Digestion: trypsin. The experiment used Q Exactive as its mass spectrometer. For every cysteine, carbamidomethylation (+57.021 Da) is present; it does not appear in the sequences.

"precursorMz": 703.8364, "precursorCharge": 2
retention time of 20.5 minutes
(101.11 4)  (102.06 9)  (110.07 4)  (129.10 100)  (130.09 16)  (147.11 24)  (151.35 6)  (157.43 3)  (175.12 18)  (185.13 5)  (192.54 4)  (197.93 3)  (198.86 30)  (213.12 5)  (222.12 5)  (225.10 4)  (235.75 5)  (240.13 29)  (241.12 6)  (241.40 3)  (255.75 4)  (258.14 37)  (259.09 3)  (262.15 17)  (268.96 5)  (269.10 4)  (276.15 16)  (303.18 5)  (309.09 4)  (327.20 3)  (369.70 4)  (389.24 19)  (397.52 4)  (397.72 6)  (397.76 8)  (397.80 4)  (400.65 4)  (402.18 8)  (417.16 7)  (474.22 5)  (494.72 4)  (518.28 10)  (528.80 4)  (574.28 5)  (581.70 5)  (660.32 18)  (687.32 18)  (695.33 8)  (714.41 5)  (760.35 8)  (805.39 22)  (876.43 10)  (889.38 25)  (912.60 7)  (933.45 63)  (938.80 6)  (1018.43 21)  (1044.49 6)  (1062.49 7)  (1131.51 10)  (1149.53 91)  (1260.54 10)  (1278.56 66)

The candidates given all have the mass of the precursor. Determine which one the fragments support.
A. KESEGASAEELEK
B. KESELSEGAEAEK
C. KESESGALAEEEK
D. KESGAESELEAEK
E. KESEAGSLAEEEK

A

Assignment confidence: confident, 99%
Peaks accounted for:
- 147.11: y1
- 276.15: y2
- 389.24: y3
- 518.28: y4
- 805.39: y7
- 876.43: y8
- 933.45: y9
- 1062.49: y10
- 1149.53: y11
- 1278.56: y12
- 258.14: b2
- 474.22: b4
- 760.35: b8
- 889.38: b9
- 1018.43: b10
- 1131.51: b11
- 1260.54: b12
- 129.10: y1-H2O
- 130.09: y1-NH3
- 1044.49: y10-H2O
- 240.13: b2-H2O
- 241.12: b2-NH3
- 101.11: a1
- 695.33: precursor-NH3 2+
- 259.09: int EE
- 417.16: int SAEE
- 102.06: immonium E